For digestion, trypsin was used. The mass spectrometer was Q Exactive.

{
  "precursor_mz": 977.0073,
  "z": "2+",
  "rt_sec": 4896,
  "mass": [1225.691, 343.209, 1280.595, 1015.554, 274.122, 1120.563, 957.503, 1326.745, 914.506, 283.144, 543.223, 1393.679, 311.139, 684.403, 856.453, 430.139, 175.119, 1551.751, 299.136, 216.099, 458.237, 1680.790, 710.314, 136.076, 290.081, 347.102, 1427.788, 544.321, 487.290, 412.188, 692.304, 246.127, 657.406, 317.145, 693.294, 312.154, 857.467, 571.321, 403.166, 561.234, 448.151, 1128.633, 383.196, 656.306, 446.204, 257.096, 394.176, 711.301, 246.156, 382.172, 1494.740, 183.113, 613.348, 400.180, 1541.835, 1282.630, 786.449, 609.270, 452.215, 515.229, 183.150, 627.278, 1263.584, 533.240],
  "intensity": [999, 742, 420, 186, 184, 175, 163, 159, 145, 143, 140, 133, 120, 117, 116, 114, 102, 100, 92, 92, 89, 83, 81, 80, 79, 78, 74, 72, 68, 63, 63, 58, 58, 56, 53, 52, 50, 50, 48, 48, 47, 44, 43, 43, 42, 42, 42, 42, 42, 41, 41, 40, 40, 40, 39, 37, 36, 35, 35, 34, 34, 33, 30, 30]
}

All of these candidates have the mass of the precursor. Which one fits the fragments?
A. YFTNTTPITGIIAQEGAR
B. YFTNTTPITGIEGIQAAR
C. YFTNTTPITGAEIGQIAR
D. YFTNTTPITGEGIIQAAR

Option: C; peptide: YFTNTTPITGAEIGQIAR. Totals of matched b and y ions: 14 for A, 14 for B, 16 for C and 14 for D.

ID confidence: 99%
Labelled peaks: 136.076 (imm. Y), 175.119 (y1), 216.099 (internal TN), 246.156 (y2), 283.144 (a2), 299.136 (internal TNT-H2O), 311.139 (b2), 317.145 (internal TNT), 394.176 (b3-H2O), 412.188 (b3), 544.321 (y5), 609.270 (b5-H2O), 613.348 (y12(2+)), 627.278 (b5), 657.406 (y6), 710.314 (b6-H2O), 711.301 (b6-NH3), 786.449 (y7), 914.506 (y9), 1015.554 (y10), 1128.633 (y11), 1225.691 (y12), 1326.745 (y13), 1427.788 (y14), 1541.835 (y15)
Apparently also in the isolation window: IC[Carbamidomethyl]EGTIC[Carbamidomethyl]YTGDLLDPAR (2+), giving 274.122 (b2), 343.209 (y3), 403.166 (b3), 458.237 (y4), 561.234 (b5), 571.321 (y5), 684.403 (y6), 856.453 (y8), 957.503 (y9), 1120.563 (y10), 1280.595 (y11), 1393.679 (y12), 1551.751 (y14), 1680.790 (y15)